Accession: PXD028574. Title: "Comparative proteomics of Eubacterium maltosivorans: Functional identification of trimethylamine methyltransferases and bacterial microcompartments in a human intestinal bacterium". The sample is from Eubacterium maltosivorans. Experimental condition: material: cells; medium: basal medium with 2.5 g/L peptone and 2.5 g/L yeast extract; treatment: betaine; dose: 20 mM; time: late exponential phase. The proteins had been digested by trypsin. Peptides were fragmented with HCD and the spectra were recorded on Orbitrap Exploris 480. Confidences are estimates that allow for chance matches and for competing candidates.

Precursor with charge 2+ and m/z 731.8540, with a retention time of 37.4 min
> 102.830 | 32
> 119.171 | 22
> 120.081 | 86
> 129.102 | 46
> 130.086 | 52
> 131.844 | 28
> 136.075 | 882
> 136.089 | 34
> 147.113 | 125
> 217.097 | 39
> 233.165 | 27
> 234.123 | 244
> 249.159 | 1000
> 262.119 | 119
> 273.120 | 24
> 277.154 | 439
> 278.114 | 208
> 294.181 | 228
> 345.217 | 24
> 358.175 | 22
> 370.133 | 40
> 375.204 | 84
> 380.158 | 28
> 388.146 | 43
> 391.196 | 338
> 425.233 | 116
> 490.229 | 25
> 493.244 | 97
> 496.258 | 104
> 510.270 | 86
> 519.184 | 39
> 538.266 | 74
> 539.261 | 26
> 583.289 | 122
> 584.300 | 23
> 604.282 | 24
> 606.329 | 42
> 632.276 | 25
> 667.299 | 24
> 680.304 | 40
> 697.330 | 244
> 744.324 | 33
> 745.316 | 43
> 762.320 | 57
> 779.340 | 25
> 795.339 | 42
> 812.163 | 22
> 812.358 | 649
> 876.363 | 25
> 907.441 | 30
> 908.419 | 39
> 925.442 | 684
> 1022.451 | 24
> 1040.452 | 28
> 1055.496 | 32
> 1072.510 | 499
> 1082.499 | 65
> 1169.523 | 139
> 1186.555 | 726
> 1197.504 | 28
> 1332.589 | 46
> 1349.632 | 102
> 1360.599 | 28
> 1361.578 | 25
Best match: LYNFLDNSAMFK
Posterior probability: 99%
PTMs: none
Precursor mass error: -1.9 ppm
Backbone bonds with an ion: 9 of 11
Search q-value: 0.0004
From protein: Phosphoserine aminotransferase (serC, A0A4P9CB50)
Species: Eubacterium maltosivorans
Neutral mass: 1461.693 Da
Residues the ladder does not order: L1-Y2, A9-M10
Explained peaks: [(147.113, "y1"), (294.181, "y2"), (496.258, "y4"), (583.289, "y5"), (697.330, "y6"), (812.358, "y7"), (925.442, "y8"), (1072.510, "y9"), (1186.555, "y10"), (277.154, "b2"), (391.196, "b3"), (538.266, "b4"), (1169.523, "b10"), (129.102, "y1-H2O"), (130.086, "y1-NH3"), (680.304, "y6-NH3"), (795.339, "y7-NH3"), (908.419, "y8-NH3"), (1332.589, "y11-NH3"), (249.159, "a2"), (510.270, "a4"), (234.123, "NF-CO internal"), (262.119, "NF internal"), (273.120, "NSA internal"), (278.114, "YN internal"), (375.204, "NFL internal"), (388.146, "DNSA internal"), (490.229, "NFLD internal"), (120.081, "Imm-F"), (136.075, "Imm-Y")]